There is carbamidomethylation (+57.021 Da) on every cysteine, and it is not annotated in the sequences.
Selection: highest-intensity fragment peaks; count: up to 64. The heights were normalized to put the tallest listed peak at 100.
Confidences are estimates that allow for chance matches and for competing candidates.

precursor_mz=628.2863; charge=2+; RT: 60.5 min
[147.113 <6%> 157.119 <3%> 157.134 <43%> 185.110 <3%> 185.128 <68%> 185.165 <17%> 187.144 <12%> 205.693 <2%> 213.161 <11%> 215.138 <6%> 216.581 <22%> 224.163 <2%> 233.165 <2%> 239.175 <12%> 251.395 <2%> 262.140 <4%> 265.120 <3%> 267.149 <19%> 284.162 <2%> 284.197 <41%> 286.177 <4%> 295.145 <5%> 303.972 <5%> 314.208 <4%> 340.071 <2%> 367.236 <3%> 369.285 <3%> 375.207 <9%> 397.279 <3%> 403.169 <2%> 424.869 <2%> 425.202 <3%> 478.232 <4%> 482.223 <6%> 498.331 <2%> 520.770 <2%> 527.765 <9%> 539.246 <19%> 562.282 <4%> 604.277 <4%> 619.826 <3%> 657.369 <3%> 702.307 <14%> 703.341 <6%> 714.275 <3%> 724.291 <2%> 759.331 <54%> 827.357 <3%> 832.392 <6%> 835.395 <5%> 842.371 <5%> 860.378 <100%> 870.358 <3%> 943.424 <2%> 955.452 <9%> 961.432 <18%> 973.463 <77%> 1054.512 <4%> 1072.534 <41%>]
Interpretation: FFEEVNDPMK
Conf.: high, 90%
Modifications: none; Precursor error: -0.8 ppm; Share of listed intensity explained: 10%; Bond coverage: 6 of 9; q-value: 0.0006; From protein: Very long-chain specific acyl-CoA dehydrogenase, mitochondrial (acadvl, A0AB32TU96); Residues: 117-126; Protein's organism: Danio rerio; Precursor neutral mass: 1254.558 Da; Residues the ladder does not order: N6-D7, P8-M9
Fragment matches: 147.113 y1, 375.207 y3, 604.277 y5, 703.341 y6, 832.392 y7, 961.432 y8, 295.145 b2, 943.424 y8-H2O, 267.149 a2
Likely co-fragmented peptide: ALVLTGYGGYDK/2 at m/z 628.83, with 185.128 b2, 262.140 y2, 284.197 b3, 397.279 b4, 425.202 y3, 482.223 y4, 498.331 b5, 539.246 y5, 702.307 y6, 759.331 y7, 860.378 y8, 973.463 y9, 1072.534 y10

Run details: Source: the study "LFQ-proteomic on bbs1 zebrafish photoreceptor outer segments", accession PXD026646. The biological source of the sample is Danio rerio. Conditions of this sample: material: photoreceptor outer segments (retina); genotype: bbs1 knockout; time: adult, 5 months; extract: sucrose gradient enriched outer segments. Protein cleavage by trypsin. Which instrument and fragmentation? Q Exactive HF and HCD.